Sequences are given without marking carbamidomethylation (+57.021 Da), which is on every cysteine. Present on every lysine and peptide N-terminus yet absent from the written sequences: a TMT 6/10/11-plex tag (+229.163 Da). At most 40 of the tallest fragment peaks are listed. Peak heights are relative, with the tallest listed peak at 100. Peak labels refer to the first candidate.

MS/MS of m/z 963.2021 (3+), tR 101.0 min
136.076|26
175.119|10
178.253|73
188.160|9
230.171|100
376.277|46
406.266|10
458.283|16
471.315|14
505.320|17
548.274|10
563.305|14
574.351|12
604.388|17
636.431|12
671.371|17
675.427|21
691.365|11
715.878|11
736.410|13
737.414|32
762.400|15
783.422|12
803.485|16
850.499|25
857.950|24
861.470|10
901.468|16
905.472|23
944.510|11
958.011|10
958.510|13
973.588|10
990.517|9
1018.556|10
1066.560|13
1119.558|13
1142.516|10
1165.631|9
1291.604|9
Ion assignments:
376.277 → y1 +K
505.320 → y2 +E
604.388 → y3 +V
675.427 → y4 +A
803.485 → y5 +Q
973.588 → y7 +AV
458.283 → b2 +DL
857.950 → b13++
901.468 → b14++ +S
958.011 → b15++ +L
783.422 → b5-NH3
136.076 → Imm-Y
230.171 → intact tag
958.510 → b15++ M+1
Top hit: DLEGRPLYTLPDDSLAVQAVEK
Estimated probability: 90%
Competing matches: n/a
Modifications: only the fixed ones; Matched intensity: 46%; Protein's organism: Desulfitobacterium hafniense; Observed mass: 2886.584 Da; Specificity: one end was not made by the enzyme

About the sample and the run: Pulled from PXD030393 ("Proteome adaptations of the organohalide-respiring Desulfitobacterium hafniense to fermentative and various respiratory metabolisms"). The sample was taken from Desulfitobacterium hafniense DCB-2. enzyme=trypsin. Mass spectrometer: Orbitrap Fusion Lumos. Fragmentation method: HCD.